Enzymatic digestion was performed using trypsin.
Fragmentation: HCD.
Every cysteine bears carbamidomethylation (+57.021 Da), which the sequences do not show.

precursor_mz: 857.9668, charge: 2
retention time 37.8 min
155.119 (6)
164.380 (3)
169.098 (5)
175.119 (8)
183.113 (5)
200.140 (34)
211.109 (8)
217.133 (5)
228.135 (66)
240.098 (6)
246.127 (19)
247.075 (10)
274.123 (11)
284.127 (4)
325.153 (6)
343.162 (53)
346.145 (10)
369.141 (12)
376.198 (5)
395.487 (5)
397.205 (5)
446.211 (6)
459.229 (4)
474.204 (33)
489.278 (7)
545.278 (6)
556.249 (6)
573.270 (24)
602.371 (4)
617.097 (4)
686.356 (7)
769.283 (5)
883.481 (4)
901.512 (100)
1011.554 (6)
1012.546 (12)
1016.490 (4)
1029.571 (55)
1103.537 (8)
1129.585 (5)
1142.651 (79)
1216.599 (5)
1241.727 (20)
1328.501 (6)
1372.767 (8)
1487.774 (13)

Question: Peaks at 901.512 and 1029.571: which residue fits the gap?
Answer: That is a gap of 128.059, so it matches glutamine (Q) (residue mass 128.059).

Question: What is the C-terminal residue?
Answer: R, arginine.

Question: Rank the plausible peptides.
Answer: {"NLDMVIQPTTLLNSR": "confident"}

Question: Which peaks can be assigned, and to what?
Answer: 175.119 is y1, 376.198 is y3, 489.278 is y4, 602.371 is y5, 901.512 is y8, 1029.571 is y9, 1142.651 is y10, 1241.727 is y11, 1372.767 is y12, 1487.774 is y13, 228.135 is b2, 343.162 is b3, 474.204 is b4, 573.270 is b5, 686.356 is b6, 1011.554 is y9-H2O, 1012.546 is y9-NH3, 211.109 is b2-NH3, 325.153 is b3-H2O, 556.249 is b5-NH3, 200.140 is a2, 446.211 is a4, 545.278 is a5, 247.075 is internal DM, 346.145 is internal DMV, 459.229 is internal LDMV